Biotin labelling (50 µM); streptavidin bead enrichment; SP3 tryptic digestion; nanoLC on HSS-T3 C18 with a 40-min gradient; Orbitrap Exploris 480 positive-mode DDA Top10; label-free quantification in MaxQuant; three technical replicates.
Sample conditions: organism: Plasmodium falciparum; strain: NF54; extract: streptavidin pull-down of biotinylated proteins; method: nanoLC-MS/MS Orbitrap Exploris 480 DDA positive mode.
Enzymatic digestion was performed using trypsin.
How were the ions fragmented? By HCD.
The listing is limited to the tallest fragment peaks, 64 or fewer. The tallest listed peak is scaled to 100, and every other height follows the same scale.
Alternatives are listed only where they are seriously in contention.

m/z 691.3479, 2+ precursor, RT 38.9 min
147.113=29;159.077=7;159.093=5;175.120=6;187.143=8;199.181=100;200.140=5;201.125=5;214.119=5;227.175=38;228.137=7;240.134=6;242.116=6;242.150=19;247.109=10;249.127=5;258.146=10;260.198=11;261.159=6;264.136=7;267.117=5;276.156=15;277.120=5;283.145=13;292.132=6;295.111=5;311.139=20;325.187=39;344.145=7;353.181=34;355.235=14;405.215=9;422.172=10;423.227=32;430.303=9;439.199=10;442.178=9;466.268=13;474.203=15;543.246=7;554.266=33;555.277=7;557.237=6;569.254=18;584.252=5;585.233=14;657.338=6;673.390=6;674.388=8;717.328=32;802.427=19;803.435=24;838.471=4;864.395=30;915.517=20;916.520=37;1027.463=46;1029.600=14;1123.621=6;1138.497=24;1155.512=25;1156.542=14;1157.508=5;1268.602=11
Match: ILQYFYMFEK (0.99)
Modified residues: none; Precursor error: +1.8 ppm; Matched intensity: 59%; Bond coverage: 9 of 9; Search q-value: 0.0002; Measured neutral mass: 1380.681 Da; Order not shown by the fragments: none
Explained peaks:
mz,ion
199.181,a2+
1027.463,y7+
227.175,b2+
554.266,y4+
717.328,y5+
423.227,y3+
864.395,y6+
147.113,y1+
1155.512,y8+
1138.497,y8-NH3+
311.139,internal-YF
242.150,internal-LQ
569.254,y8-H2O++
474.203,internal-YFY
276.156,y2+
355.235,b3+
283.145,internal-YF-CO
1268.602,y9+
439.199,internal-QYF
258.146,y2-H2O+
405.215,y3-H2O+
442.178,internal-FYM
264.136,internal-QY-CO
292.132,internal-QY
295.111,internal-YM
267.117,internal-YM-CO
277.120,internal-FE